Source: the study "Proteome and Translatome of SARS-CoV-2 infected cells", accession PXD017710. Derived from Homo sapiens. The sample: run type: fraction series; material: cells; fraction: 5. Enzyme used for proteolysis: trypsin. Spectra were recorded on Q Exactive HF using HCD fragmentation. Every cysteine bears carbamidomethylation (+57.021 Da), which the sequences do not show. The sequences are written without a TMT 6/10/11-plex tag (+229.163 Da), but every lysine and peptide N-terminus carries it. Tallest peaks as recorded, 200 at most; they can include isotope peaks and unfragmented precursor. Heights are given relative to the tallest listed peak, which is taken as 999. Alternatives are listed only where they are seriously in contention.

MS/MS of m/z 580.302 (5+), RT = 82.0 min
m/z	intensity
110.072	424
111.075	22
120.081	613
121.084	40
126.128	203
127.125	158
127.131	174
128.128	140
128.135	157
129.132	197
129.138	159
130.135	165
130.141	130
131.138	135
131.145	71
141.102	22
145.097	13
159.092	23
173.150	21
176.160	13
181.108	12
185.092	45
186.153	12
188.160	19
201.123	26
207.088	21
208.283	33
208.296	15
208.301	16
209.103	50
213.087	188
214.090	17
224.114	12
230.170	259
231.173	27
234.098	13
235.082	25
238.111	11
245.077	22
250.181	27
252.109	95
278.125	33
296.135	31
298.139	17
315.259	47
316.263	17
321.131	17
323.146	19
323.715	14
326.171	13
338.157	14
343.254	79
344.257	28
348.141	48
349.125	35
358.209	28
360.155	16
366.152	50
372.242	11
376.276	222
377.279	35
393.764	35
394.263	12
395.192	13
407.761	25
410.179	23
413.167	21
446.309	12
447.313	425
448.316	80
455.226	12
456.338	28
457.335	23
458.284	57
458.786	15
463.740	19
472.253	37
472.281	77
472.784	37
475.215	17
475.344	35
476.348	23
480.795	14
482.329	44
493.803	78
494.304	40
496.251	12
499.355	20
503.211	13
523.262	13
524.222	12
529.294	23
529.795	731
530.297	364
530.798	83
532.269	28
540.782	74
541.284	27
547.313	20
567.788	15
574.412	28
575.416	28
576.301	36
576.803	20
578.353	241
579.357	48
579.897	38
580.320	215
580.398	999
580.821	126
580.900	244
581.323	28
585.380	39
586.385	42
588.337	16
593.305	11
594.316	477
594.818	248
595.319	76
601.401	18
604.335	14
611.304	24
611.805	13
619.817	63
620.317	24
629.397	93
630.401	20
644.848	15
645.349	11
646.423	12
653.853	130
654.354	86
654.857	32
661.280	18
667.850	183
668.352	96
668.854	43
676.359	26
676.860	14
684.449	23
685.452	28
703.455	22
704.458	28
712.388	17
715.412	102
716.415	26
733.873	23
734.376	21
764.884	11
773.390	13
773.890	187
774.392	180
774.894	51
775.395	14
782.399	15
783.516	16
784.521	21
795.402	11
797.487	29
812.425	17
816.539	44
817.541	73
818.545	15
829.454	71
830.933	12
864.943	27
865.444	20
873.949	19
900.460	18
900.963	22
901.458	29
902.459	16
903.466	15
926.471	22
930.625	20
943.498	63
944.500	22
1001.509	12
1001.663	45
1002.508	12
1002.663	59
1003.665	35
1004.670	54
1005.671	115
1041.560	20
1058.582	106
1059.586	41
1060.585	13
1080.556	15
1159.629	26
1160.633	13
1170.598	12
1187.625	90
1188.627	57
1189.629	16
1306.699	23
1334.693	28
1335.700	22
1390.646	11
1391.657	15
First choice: LRFPAEDEFPDLSAHNNHMAK
Confidence: firm, 99%
Other possibilities: -
Molecular formula: C123[13C]8H199N33[15N]2O37S
Share of listed intensity explained: 72%
Backbone bonds with an ion: 20 of 20
From protein: Creatine kinase B-type (CKB, P12277)
Protein positions: 12-32
Organism: Homo sapiens
Measured neutral mass: 2896.474 Da
Order taken from the database: none
Peaks accounted for: 110.072 (immonium H), 111.075 (immonium H+i), 120.081 (immonium F), 121.084 (immonium F+i), 126.128 (tag reporter), 127.125 (tag reporter), 127.131 (tag reporter), 128.128 (tag reporter), 128.135 (tag reporter), 129.132 (tag reporter), 129.138 (tag reporter), 130.135 (tag reporter), 130.141 (tag reporter), 131.138 (tag reporter), 131.145 (tag reporter), 181.108 (internal AH-CO), 185.092 (internal PD-CO), 201.123 (internal LS), 209.103 (internal AH), 213.087 (internal PD), 214.090 (internal PD+i), 224.114 (internal HN-CO), 230.170 (intact tag), 231.173 (intact tag+i), 245.077 (internal ED), 250.181 (b(2)^2), 252.109 (internal HN), 278.125 (internal SAH-H2O), 296.135 (internal SAH), 298.139 (internal PAE), 315.259 (a(1)), 316.263 (a(1)+i), 323.146 (internal AHN), 323.715 (b(3)^2), 326.171 (internal PDL), 343.254 (b(1)), 344.257 (b(1)+i), 358.209 (y(4)^2), 360.155 (internal FPD), 366.152 (internal HNN), 372.242 (b(4)^2), 376.276 (y(1)), 377.279 (y(1)+i), 407.761 (b(5)^2), 410.179 (internal SAHN), 413.167 (internal PAED), 447.313 (y(2)), 448.316 (y(2)+i), 463.740 (y(6)-NH3^2), 472.253 (y(6)^2), 472.281 (b(6)^2), 472.784 (b(6)^2+i), 482.329 (b(2)-NH3), 499.355 (b(2)), 503.211 (internal HNNH), 529.795 (b(7)^2), 530.297 (b(7)^2+i), 530.798 (b(7)^2+2i), 532.269 (y(7)-NH3^2), 540.782 (y(7)^2), 541.284 (y(7)^2+i), 567.788 (y(8)-NH3^2), 576.301 (y(8)^2), 576.803 (y(8)^2+i), 578.353 (y(3)), 579.357 (y(3)+i), 594.316 (b(8)^2), 594.818 (b(8)^2+i), 595.319 (b(8)^2+2i), 611.304 (y(9)-NH3^2), 611.805 (y(9)-NH3^2+i), 619.817 (y(9)^2), 620.317 (y(9)^2+i), 629.397 (b(3)-NH3), 630.401 (b(3)-NH3+i), 646.423 (b(3)), 667.850 (b(9)^2), 668.352 (b(9)^2+i), 668.854 (b(9)^2+2i), 676.359 (y(10)^2), 676.860 (y(10)^2+i), 715.412 (y(4)), 716.415 (y(4)+i), 733.873 (y(11)^2), 734.376 (y(11)^2+i), 764.884 (b(11)-H2O^2), 773.390 (y(12)-H2O^2), 773.890 (b(11)^2), 774.392 (b(11)^2+i), 774.894 (b(11)^2+2i), 775.395 (b(11)^2+3i), 782.399 (y(12)^2), 797.487 (b(5)-NH3), 812.425 (y(5)-NH3), 829.454 (y(5)), 864.943 (b(13)-H2O^2), 865.444 (b(13)-H2O^2+i), 873.949 (b(13)^2), 900.460 (b(14)-H2O^2), 900.963 (b(14)-H2O^2+i), 901.458 (b(14)-H2O^2+2i), 926.471 (y(6)-NH3), 943.498 (y(6)), 944.500 (y(6)+i), 1041.560 (b(7)-NH3), 1058.582 (b(7)), 1059.586 (b(7)+i), 1060.585 (b(7)+2i), 1080.556 (y(7)), 1159.629 (a(8)), 1160.633 (a(8)+i), 1170.598 (b(8)-NH3), 1187.625 (b(8)), 1188.627 (b(8)+i), 1189.629 (b(8)+2i), 1306.699 (a(9)), 1334.693 (b(9)), 1335.700 (b(9)+i)